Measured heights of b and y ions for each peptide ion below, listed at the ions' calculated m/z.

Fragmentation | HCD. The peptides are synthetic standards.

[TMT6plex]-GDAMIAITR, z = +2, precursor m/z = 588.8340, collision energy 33
175.12; 88 <y1>
276.17; 10 <y2>
287.19; 9 <b1>
389.25; 4 <y3>
402.22; 68 <b2>
460.29; 10 <y4>
473.26; 19 <b3>
573.37; 9 <y5>
604.30; 66 <b4>
704.41; 8 <y6>
717.38; 53 <b5>
775.45; 62 <y7>
788.42; 100 <b6>
890.48; 9 <y8>
901.50; 35 <b7>
1002.55; 17 <b8>

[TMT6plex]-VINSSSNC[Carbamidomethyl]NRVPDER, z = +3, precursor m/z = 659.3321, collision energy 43
175.12; 67 <y1>
304.16; 100 <y2>
329.24; 43 <b1>
419.19; 3 <y3>
442.32; 23 <b2>
516.24; 12 <y4>
556.37; 18 <b3>
615.31; 3 <y5>
643.40; 8 <b4>
730.43; 4 <b5>
817.46; 2 <b6>
836.92; 1 <b13^2>
931.50; 2 <b7>
1159.53; 1 <y9>
1205.58; 1 <b9>

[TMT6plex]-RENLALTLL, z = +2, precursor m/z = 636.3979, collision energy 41
132.10; 6 <y1>
245.19; 14 <y2>
371.72; 24 <b4^2>
386.27; 6 <b1>
407.24; 100 <b5^2>
463.78; 57 <b6^2>
514.31; 34 <b7^2>
515.31; 3 <b2>
570.85; 4 <b8^2>
629.36; 5 <b3>
742.44; 10 <b4>
813.48; 32 <b5>
926.56; 12 <b6>
1027.61; 8 <b7>

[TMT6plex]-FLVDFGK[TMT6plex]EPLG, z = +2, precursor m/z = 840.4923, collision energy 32
189.12; 2 <y2>
286.18; 7 <y3>
377.24; 28 <b1>
490.32; 37 <b2>
589.39; 26 <b3>
633.39; 21 <b7^2>
697.91; 100 <b8^2>
704.42; 68 <b4>
746.43; 9 <b9^2>
772.48; 4 <y5>
802.98; 37 <b10^2>
829.50; 18 <y6>
851.49; 10 <b5>
908.51; 6 <b6>
976.57; 63 <y7>
1091.59; 42 <y8>
1190.66; 37 <y9>
1265.77; 4 <b7>
1303.75; 19 <y10>
1394.81; 7 <b8>

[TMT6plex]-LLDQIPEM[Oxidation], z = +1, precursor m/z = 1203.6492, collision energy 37
166.05; 2 <y1>
295.10; 1 <y2>
343.25; 22 <b1>
392.15; 6 <y3>
456.34; 13 <b2>
571.37; 100 <b3>
699.42; 85 <b4>
812.51; 19 <b5>
909.56; 1 <b6>

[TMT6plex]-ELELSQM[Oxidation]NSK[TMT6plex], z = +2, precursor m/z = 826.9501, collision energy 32
359.21; 74 <b1>
376.28; 30 <y1>
463.31; 26 <y2>
472.30; 39 <b2>
577.35; 30 <y3>
601.34; 100 <b3>
714.42; 57 <b4>
724.39; 13 <y4>
801.46; 35 <b5>
852.44; 9 <y5>
929.51; 30 <b6>
939.48; 22 <y6>
1052.56; 13 <y7>
1076.55; 4 <b7>
1181.60; 13 <y8>
1277.62; 4 <b9>
1294.69; 13 <y9>

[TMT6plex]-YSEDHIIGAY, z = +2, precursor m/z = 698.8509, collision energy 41
182.08; 4 <y1>
393.23; 4 <b1>
431.20; 19 <b5^2>
480.27; 3 <b2>
609.31; 8 <b3>
724.34; 100 <b4>
861.39; 12 <b5>